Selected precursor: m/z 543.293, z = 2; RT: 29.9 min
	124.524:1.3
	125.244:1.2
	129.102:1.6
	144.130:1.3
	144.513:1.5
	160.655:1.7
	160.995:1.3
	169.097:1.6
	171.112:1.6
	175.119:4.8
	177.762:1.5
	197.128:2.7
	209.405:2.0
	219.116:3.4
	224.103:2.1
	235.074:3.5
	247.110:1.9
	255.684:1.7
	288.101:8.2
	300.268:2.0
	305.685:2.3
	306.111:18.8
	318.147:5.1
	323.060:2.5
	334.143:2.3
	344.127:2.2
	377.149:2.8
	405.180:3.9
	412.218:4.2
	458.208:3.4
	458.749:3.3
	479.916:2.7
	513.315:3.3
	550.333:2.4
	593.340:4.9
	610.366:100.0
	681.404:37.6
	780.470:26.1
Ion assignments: 175.119 -> y1 +R; 513.315 -> y5; 610.366 -> y6 +P; 305.685 -> y6 2+; 681.404 -> y7 +A; 780.470 -> y8 +V; 306.111 -> b3 +ASM(ox); 405.180 -> b4 +V; 593.340 -> y6-NH3; 288.101 -> b3-H2O; 412.218 -> b5-CH4SO; 458.208 -> b5-H2O; 169.097 -> internal-AP; 171.112 -> internal-VA; 219.116 -> internal-M(ox)V-CO; 235.074 -> internal-SM(ox); 247.110 -> internal-M(ox)V; 318.147 -> internal-M(ox)VA; 334.143 -> internal-SM(ox)V
Top hit: ASM(ox)VAPPIGAR (confidence 99%)
Modifications: oxidation on M3
Chemical formula: C46H80N14O14S
Cleavages seen: 5 of 10
Protein: Fumarate hydratase class I (THSYN_24360, A0A2K8UDV4)
Organism: Candidatus Thiodictyon
Observed mass: 1084.571 Da

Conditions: Taxon: Candidatus Thiodictyon syntrophicum str. Cad16. Experimental condition: strain: Cad16T; genome: GCA_002813775.1; material: cells from in situ dialysis bag culture; medium: autotrophic Pfennig's medium II; setting: Lake Cadagno chemocline, in situ. Digestion protease: trypsin. Acquired on Q Exactive with HCD.